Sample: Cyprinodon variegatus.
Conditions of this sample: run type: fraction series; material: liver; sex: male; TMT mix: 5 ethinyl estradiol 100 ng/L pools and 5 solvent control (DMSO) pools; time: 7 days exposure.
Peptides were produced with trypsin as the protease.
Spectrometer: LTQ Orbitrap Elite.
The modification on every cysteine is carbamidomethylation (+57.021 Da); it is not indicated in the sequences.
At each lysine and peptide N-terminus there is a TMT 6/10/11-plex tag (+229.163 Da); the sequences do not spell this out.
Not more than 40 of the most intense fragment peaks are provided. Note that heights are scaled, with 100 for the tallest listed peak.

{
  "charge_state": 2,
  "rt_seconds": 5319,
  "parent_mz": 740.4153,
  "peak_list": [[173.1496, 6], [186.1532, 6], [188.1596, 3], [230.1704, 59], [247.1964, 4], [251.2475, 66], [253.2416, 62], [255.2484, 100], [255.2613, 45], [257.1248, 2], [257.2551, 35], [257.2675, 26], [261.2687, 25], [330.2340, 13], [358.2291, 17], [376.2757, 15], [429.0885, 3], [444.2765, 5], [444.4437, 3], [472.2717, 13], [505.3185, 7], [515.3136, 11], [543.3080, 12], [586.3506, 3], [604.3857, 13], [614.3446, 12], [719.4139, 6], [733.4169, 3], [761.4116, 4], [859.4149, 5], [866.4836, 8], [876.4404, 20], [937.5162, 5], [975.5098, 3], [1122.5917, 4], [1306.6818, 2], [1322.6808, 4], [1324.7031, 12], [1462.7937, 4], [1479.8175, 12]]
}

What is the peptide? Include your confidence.
QNAAFDVEK
Estimated confidence: 99%

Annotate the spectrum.
whole tag at 230.1704; internal-NAA at 257.1248; a1 at 330.2340; b1 at 358.2291; y1 at 376.2757; a2 at 444.2765; b2 at 472.2717; y2 at 505.3185; a3 at 515.3136; b3 at 543.3080; a4 at 586.3506; y3 at 604.3857; b4 at 614.3446; y4 at 719.4139; a5 at 733.4169; b5 at 761.4116; b6-NH3 at 859.4149; y5 at 866.4836; b6 at 876.4404; y6 at 937.5162; b7 at 975.5098; y8 at 1122.5917; p at 1479.8175

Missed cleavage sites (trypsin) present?
None present.

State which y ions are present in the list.
y1, y2, y3, y4, y5, y6 and y8.

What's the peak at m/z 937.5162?
The signal at m/z 937.5162 corresponds to y6, namely the last 6 residues (AFDVEK), charge 1+.

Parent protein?
Acyl-coenzyme A oxidase (A0A3Q2D1G6), residues 10 to 18 (not unique: other genes encoding it, 1).